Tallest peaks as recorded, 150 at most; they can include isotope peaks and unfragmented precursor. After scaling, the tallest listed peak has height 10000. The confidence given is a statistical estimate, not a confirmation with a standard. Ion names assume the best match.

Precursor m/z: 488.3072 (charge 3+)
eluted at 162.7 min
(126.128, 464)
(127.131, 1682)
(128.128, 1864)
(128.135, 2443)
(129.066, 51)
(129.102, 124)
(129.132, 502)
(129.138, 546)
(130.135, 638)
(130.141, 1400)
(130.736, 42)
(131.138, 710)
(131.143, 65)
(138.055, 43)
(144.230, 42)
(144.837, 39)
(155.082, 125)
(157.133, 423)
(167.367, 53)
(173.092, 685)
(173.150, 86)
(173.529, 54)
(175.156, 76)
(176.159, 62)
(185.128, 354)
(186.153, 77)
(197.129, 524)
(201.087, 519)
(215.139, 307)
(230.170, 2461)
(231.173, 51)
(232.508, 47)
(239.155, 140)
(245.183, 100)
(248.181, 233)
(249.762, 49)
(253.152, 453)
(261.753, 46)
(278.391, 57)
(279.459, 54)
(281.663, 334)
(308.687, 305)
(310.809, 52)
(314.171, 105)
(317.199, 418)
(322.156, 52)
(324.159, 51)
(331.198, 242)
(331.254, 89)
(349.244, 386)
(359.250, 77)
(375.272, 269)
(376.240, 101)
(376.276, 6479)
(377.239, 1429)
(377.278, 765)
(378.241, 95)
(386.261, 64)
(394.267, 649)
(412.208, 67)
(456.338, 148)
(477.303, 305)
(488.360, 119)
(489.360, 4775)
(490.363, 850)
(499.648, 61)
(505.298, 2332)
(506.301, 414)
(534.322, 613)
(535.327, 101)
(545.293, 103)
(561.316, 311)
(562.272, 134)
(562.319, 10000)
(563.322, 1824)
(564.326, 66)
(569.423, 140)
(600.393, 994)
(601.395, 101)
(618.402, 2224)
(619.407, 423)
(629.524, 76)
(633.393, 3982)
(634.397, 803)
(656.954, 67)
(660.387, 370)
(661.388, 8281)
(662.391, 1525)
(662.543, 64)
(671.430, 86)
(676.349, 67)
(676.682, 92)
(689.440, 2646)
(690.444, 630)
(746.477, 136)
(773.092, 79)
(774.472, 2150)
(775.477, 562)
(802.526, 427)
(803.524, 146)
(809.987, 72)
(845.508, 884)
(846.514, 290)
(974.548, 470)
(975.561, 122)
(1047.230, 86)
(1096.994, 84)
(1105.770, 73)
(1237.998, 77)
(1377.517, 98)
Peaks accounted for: 376.28: y1 +K(+229.16); 245.18: y2^2 +L; 618.40: y3 +E; 689.44: y4 +A; 802.53: y5 +I; 377.24: b1 +(+229.16)-F; 505.30: b2 +Q; 562.32: b3 +G; 661.39: b4 +V; 774.47: b5 +I; 845.51: b6 +A; 974.55: b7 +E; 359.25: y1-NH3; 600.39: y3-H2O; 671.43: y4-H2O; 545.29: b3-NH3; 349.24: a1; 477.30: a2; 534.32: a3; 633.39: a4; 746.48: a5; 157.13: internal-IA-CO; 173.09: internal-AE-CO; 185.13: internal-IA; 201.09: internal-AE; 314.17: internal-IAE; 230.17: tag ion; 126.13: tag reporter; 127.13: tag reporter; 128.13: tag reporter; 128.14: tag reporter; 129.13: tag reporter; 129.14: tag reporter; 130.14: tag reporter; 130.14: tag reporter; 131.14: tag reporter; 131.14: tag reporter; 231.17: tag ion isotope; 377.28: y1 isotope; 378.24: b1 isotope; 506.30: b2 isotope; 535.33: a3 isotope; 563.32: b3 isotope; 564.33: b3 2nd isotope; 601.40: y3-H2O isotope; 619.41: y3 isotope; 634.40: a4 isotope; 662.39: b4 isotope; 690.44: y4 isotope; 775.48: b5 isotope; 803.52: y5 isotope; 846.51: b6 isotope
Peptide call: (+229.16)-FQGVIAELK(+229.16) (very strong, 99%)
Mods: a TMT 6/10/11-plex tag on the N-terminus and a TMT 6/10/11-plex tag on K9; Formula: C63[13C]8H117N13[15N]2O17; Calculated mass: 1461.8961 Da; Bonds covered: 8 of 8; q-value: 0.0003; Protein: Collagen alpha-1(XVIII) chain (COL18A1, P39060); Residues: 631-639; Organism: Homo sapiens; Residues whose order the peaks leave open: none

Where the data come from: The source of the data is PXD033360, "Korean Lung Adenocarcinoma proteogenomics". The biological source of the sample is Homo sapiens. Experimental condition: material: lung tissue; clinical group: never-smoker lung adenocarcinoma without EGFR or ALK alteration; extract: tryptic peptides, high-pH reversed-phase fraction, global proteome; fraction: 18. The proteins were cleaved with trypsin. Precursors were fragmented using HCD; instrument: Q Exactive.